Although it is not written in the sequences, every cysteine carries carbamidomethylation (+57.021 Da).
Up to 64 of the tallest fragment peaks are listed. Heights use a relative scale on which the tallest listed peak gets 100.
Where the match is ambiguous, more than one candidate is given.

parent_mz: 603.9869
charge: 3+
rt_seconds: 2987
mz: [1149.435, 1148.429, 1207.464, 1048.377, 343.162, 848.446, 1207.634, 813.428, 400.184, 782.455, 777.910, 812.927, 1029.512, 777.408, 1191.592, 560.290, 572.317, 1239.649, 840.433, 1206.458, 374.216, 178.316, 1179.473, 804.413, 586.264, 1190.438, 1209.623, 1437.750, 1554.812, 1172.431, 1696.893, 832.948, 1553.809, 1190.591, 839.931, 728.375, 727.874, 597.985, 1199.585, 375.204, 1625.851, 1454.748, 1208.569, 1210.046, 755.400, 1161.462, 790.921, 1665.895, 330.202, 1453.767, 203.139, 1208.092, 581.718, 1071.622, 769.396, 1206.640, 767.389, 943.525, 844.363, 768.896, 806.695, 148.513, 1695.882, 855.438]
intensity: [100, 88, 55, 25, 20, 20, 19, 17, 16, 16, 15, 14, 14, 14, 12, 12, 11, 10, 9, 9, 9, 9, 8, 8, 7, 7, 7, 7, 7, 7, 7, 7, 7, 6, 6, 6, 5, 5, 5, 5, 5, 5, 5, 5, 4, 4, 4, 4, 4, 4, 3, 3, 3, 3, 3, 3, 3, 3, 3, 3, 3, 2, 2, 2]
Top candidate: EARTPLPRGTDNEVAAL - 99%
Formula: C76H128N24O27
Precursor mass error: +0.4 ppm
Intensity explained: 35%
Cleavages seen: 8 of 16
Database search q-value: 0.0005
Species: Homo sapiens
Residues whose order the peaks leave open: A2-R3, T4-P5, L6-P7, R8-E13
Labelled peaks: 203.139 y2; 343.162 internal-NEV; 374.216 c3; 572.317 c5; 597.985 precursor-H2O+++; 727.874 c13++; 728.375 c13++ M+1; 768.896 b14++; 769.396 b14++ M+1; 777.408 c14++; 777.910 c14++ M+1; 782.455 c7; 804.413 b15++; 812.927 c15++; 813.428 c15++ M+1; 832.948 z16++; 839.931 b16++; 840.433 b16++ M+1; 848.446 c16++; 1029.512 z10; 1239.649 z12; 1437.750 z14; 1453.767 y14; 1454.748 c13; 1553.809 c14; 1554.812 c14 M+1; 1665.895 z16+H; 1695.882 c16

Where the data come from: The biological source of the sample is Homo sapiens. Conditions of this sample: method: Orbitrap Fusion Lumos, chymotrypsin digest, EThcD. Peptides were produced with chymotrypsin as the protease. MS/MS fragmentation: EThcD.